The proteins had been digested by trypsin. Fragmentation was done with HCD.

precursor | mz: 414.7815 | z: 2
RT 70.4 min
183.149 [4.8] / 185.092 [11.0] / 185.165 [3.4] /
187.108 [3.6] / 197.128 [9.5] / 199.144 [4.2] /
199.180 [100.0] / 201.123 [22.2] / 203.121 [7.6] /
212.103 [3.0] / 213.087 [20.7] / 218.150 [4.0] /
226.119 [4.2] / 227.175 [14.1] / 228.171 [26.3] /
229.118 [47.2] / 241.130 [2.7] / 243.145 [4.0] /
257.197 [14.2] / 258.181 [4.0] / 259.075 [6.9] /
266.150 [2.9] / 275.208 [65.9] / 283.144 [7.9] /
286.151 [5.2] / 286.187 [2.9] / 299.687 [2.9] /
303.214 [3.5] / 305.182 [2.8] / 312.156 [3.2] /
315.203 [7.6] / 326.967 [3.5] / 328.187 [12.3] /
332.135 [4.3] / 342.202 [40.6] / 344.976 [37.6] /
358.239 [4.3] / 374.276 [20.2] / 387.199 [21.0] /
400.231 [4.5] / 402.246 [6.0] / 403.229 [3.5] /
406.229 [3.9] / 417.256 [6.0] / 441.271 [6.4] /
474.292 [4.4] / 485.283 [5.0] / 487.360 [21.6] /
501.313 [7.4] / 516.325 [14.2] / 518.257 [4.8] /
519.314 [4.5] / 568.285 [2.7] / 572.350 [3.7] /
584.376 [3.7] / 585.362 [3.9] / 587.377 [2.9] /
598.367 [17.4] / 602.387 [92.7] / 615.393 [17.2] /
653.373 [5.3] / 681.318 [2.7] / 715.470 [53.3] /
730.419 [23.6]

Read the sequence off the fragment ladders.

Neutral precursor mass: 827.548 Da, from m/z 414.7815 at charge 2+.

y ladder as read from the C-terminus, with water plus a proton (19.018) as the base:
y2 275.208: +256.190 = possibly K + K
y3 374.276: +99.068 = V
y4 487.360: +113.084 = L/I
y5 602.387: +115.027 = D
y6 715.470: +113.083 = L/I
From the final y ion to the full peptide (MH+): 113.09 = L/I

b series, N-terminal residue first, counted from a proton (1.007):
b2 227.175: +226.168 = possibly L/I + L/I
b3 342.202: +115.027 = D

What the steps support is LLDLV[256.190 Da]; they leave the rest open. L = Leu or Ile.

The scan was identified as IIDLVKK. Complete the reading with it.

Gap 256.190 -> KK (256.190)
Peptide mass: 827.548 Da (calculated).

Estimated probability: 0.99
Ion assignments: 199.180 a2; 602.387 y5; 275.208 y2; 715.470 y6; 229.118 int ID; 342.202 b3; 228.171 int VK; 201.123 int ID-CO; 487.360 y4; 374.276 y3; 257.197 y2-H2O; 227.175 b2; 328.187 int DLV; 441.271 int IDLV; 358.239 y6 2+; 258.181 y2-NH3; 585.362 y5-NH3; 584.376 y5-H2O